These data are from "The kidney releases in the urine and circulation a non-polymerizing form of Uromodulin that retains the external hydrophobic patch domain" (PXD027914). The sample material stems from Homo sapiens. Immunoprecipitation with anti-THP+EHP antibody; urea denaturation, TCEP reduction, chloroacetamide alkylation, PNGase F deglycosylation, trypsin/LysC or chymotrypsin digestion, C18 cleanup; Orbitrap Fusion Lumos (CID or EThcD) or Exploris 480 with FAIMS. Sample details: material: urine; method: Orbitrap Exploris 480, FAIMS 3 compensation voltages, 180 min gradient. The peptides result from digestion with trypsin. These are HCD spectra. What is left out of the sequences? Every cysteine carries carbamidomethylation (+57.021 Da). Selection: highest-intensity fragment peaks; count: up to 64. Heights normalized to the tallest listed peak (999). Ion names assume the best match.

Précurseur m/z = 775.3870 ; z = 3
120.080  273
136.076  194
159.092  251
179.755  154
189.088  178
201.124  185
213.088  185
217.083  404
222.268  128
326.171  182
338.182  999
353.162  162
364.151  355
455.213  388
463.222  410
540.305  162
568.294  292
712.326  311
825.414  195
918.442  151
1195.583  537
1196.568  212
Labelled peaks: 338.18 (y2 +YR); 712.33 (y6); 825.41 (y7 +L); 1195.58 (y10 +PSW); 217.08 (b2 +SE); 364.15 (b3 +F); 463.22 (b4 +V); 189.09 (a2); 213.09 (int PD); 326.17 (int PDL); 455.21 (int PDLE); 120.08 (Imm-F); 136.08 (Imm-Y); 159.09 (Imm-W)
Hits:
1) SEFVVPDLELPSWLTTGN(deam)YR (prob. 0.90)
Calculated monoisotopic mass: 2323.1372 Da | Share of listed intensity explained: 77% | Protein: Ganglioside GM2 activator (GM2A, P17900) | Species: Homo sapiens | Precursor neutral mass: 2323.139 Da | Order taken from the database: S1-E2, V5-L10, P11-W13, T15-N18, Y19-R20